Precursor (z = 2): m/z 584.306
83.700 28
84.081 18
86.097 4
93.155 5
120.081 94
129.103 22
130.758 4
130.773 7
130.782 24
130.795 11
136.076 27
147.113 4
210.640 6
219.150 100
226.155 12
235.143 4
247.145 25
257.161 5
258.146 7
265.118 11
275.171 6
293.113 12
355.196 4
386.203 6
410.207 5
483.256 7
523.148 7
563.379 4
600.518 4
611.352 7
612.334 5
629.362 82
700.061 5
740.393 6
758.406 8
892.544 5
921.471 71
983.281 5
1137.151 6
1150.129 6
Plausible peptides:
#1 FVYEPKEQK - secure
PTMs: none | Intensity explained: 80% | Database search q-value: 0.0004 | Organism: Homo sapiens
Peaks accounted for: 84.081 -> K-17 immonium; 120.081 -> F immonium; 129.103 -> y1-18; 136.076 -> Y immonium; 147.113 -> y1; 219.150 -> a2; 226.155 -> int(PK); 247.145 -> b2; 257.161 -> y2-18; 258.146 -> y2-17; 265.118 -> int(YE-28); 275.171 -> y2; 293.113 -> int(YE); 355.196 -> int(EPK); 386.203 -> y3-18; 410.207 -> b3; 483.256 -> int(PKEQ); 611.352 -> y5-18; 612.334 -> y5-17; 629.362 -> y5; 740.393 -> y6-18; 758.406 -> y6; 921.471 -> y7

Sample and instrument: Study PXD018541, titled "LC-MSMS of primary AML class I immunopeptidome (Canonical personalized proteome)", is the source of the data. The biological material was derived from Homo sapiens. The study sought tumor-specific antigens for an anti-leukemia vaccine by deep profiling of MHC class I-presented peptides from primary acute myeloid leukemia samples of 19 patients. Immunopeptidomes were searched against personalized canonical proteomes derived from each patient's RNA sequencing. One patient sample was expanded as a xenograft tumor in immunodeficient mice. Sample conditions: material: leukemic blasts; clinical group: acute myeloid leukemia; extract: MHC class I peptides. The peptides were not produced by a protease digestion step. Instrument used: Q Exactive HF.